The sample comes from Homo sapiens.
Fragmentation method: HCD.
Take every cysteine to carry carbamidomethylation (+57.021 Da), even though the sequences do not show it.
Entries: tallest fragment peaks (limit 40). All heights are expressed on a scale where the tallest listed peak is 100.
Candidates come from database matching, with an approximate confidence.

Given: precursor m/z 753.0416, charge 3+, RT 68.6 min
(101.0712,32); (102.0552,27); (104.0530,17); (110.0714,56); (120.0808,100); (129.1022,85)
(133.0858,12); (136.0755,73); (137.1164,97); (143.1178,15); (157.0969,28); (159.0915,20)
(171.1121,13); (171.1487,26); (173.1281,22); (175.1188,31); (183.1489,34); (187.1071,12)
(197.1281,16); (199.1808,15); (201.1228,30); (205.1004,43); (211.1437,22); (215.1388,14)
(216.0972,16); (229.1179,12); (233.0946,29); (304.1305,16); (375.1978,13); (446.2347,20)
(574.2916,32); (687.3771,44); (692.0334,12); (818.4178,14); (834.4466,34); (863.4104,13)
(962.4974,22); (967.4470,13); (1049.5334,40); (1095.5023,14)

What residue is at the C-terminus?
Arginine, i.e. R.

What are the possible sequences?
TMAFKQMEQISQFLQAAER (firm)

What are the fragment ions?
immonium F 120.0808 | y6 687.3771 | a2 205.1004 | y9 1049.5334 | y7 834.4466 | immonium Q 101.0712 | y5 574.2916 | y1 175.1188 | b2 233.0946 | immonium E 102.0552 | y8 962.4974 | y4 446.2347 | immonium M 104.0530 | b3 304.1305 | b9 1095.5023 | y3 375.1978 | b8 967.4470

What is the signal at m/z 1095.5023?
The peak at m/z 1095.5023 is b9: the first 9 residues (TMAFKQMEQ), charge 1+.